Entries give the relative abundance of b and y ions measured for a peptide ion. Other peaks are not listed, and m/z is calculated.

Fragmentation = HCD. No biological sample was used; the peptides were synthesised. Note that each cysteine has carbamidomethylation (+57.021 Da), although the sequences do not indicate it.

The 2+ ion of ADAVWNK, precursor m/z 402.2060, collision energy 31
147.113 261 y1
187.071 897 b2
258.108 405 b3
261.156 559 y2
273.655 17 y4^2
309.174 13 y5^2
366.687 4 y6^2
447.235 999 y3
543.256 8 b5
546.303 394 y4
617.341 859 y5
732.367 390 y6

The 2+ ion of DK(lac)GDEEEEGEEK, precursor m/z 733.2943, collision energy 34
147.113 117 y1
276.155 156 y2
316.150 284 b2
373.172 111 b3
462.219 326 y4
591.262 158 y5
675.781 63 y11^2
720.305 129 y6
849.347 124 y7
978.390 213 y8
1093.417 183 y9
1150.438 999 y10

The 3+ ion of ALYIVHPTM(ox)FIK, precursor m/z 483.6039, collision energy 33
147.113 312 y1
185.128 347 b2
260.197 95 y2
376.704 119 y6^2
445.234 448 y7^2
494.768 70 y8^2
551.310 104 y9^2
632.842 259 y10^2
655.348 117 y5
752.401 999 y6
889.460 235 y7
988.528 162 y8

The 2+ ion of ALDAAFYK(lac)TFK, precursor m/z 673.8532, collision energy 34
147.113 506 y1
185.128 704 b2
294.181 189 y2
300.155 999 b3
371.193 180 b4
395.229 468 y3
442.230 61 b5
453.242 29 y6^2
595.345 525 y4
758.408 704 y5
905.477 965 y6
952.477 29 b8
976.514 820 y7
1047.551 452 y8
1162.578 883 y9

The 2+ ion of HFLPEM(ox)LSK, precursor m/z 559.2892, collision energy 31
147.113 348 y1
285.135 999 b2
312.157 127 y5^2
312.661 19 b5^2
347.229 127 y3
360.683 37 y6^2
386.178 81 b6^2
398.219 322 b3
417.225 37 y7^2
486.236 41 b8^2
494.264 87 y4
495.271 22 b4
624.314 87 b5
720.360 417 y6
771.349 53 b6
833.444 382 y7
971.466 43 b8
980.512 178 y8

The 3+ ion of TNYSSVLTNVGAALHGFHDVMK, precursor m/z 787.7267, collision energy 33
147.113 153 y1
216.098 999 b2
278.153 141 y2
377.222 73 y3
379.161 197 b3
485.732 40 y8^2
492.249 64 y4
629.308 66 y5
641.822 65 y12^2
748.377 67 y14^2
798.901 202 y15^2
833.397 243 y7
855.443 186 y16^2
904.977 86 y17^2
948.493 99 y18^2
970.456 220 y8
992.009 100 y19^2
1073.541 62 y20^2
1083.540 121 y9
1154.578 139 y10
1225.615 70 y11
1282.636 499 y12
1381.704 76 y13
1495.747 88 y14
1596.795 66 y15